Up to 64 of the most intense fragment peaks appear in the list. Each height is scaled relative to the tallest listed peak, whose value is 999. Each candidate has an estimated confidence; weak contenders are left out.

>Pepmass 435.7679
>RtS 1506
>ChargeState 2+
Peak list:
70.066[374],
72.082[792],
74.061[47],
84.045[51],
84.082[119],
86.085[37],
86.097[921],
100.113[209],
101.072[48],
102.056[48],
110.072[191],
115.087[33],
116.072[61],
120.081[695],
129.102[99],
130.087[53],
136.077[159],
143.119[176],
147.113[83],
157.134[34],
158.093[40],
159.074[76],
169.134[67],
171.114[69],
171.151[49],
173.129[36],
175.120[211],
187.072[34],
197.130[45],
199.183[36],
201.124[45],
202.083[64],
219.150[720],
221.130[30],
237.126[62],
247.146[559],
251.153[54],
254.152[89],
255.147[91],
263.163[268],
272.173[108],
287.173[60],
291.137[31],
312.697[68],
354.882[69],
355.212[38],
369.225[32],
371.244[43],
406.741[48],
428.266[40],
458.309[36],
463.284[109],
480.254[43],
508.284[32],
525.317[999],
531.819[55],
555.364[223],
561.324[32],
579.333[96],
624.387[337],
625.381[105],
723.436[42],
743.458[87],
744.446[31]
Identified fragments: y1 at 175.120; y2 at 272.173; y3 at 428.266; y4 at 525.317; y4(2+) at 263.163; y5 at 624.387; y5(2+) at 312.697; b2 at 247.146; y1-NH3 at 158.093; y2-NH3 at 255.147; a2 at 219.150; VP-CO internal at 169.134; VP internal at 197.130; PK(+27.99) internal at 254.152; imm P at 70.066; imm V at 72.082; imm F at 120.081
Assignment: FVVPK(+27.99)PR - strong
Elemental formula: C42H67N11O9
Precursor error: +10.2 ppm
Bonds covered: 5 of 6
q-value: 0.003
Species: Homo sapiens
Stretches of unproven order: F1-V2

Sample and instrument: Organism(s): Homo sapiens. Sample conditions: material: kidney biopsy, formalin-fixed paraffin-embedded; clinical group: focal segmental glomerulosclerosis (children). The protein sample was treated with trypsin for digestion. MS instrument: Q Exactive HF | fragmentation: HCD.